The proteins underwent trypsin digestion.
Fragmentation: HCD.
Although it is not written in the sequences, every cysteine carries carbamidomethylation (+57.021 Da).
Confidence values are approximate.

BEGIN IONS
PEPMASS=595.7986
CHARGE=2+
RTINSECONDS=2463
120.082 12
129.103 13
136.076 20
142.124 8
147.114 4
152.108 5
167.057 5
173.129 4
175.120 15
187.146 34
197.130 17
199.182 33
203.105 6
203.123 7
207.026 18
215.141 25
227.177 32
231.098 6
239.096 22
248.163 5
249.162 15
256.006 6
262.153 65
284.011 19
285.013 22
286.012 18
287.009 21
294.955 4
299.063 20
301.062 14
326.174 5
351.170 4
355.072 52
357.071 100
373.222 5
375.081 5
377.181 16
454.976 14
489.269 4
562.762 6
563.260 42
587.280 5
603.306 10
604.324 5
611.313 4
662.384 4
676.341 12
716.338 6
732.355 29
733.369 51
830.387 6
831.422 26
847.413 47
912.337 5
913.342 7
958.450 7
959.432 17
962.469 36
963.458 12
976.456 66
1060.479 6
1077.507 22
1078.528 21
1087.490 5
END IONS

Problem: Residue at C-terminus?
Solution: Residue: arginine (R).

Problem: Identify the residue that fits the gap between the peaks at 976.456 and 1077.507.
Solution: The residue mass of threonine (T) is 101.048, which matches the gap of 101.051.

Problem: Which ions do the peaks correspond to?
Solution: 175.120: y1; 262.153: y2; 377.181: y3; 563.260: y4; 676.341: y5; 733.369: y6; 847.413: y7; 976.456: y8; 1077.507: y9; 215.141: b2; 716.338: y6-NH3; 830.387: y7-NH3; 958.450: y8-H2O; 959.432: y8-NH3; 1060.479: y9-NH3; 197.130: b2-H2O; 326.174: b3-H2O; 611.313: b6-NH3; 187.146: a2; 587.280: precursor-NH3^2; 203.105: int TE-CO; 231.098: int TE

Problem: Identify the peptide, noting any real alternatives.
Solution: LTENGLWDSR (confident, 99%)